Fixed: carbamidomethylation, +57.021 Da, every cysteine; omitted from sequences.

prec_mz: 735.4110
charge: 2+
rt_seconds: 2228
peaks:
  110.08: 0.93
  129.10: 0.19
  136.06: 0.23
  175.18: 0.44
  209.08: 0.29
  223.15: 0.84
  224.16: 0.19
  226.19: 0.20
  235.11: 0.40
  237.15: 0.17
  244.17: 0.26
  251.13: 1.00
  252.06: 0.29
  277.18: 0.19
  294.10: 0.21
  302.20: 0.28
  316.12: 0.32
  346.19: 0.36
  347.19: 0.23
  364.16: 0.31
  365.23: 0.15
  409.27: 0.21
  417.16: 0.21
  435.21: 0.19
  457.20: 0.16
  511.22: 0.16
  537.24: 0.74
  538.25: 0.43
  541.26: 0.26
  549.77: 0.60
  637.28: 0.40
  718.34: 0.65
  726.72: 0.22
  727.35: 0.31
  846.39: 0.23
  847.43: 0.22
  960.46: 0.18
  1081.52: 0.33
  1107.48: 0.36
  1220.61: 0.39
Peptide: HLIFIGHDHRPK
Confidence: 99%
Lower-ranked matches: none close
PTMs: none
Molecular formula: C68H104N22O15
Monoisotopic mass: 1468.8052 Da
Precursor error: +1.6 ppm
Share of listed intensity explained: 34%
Bonds covered: 6 of 11
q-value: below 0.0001
Source protein: Putative nuclease SbcCD D subunit (SPN3US_0027, G5DEC0)
Protein positions: 206-217
Observed mass: 1468.807 Da
Peaks accounted for: {"b2": 251.13, "a2": 223.15, "y4": 537.24, "b3-H2O": 346.19, "b3": 364.16, "p-NH3(2+)": 727.35, "y2": 244.17, "y7": 846.39, "y2-H2O": 226.19, "y1-H2O": 129.10, "b4": 511.22}

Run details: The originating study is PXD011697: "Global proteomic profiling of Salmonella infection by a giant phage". Taxonomy: Salmonella phage SPN3US. Recorded for this sample: material: cells; medium: M9CA medium with glucose. Digestion enzyme: trypsin. MS/MS acquired on Orbitrap Fusion Lumos. The fragment scans are low resolution (about ±0.5 m/z).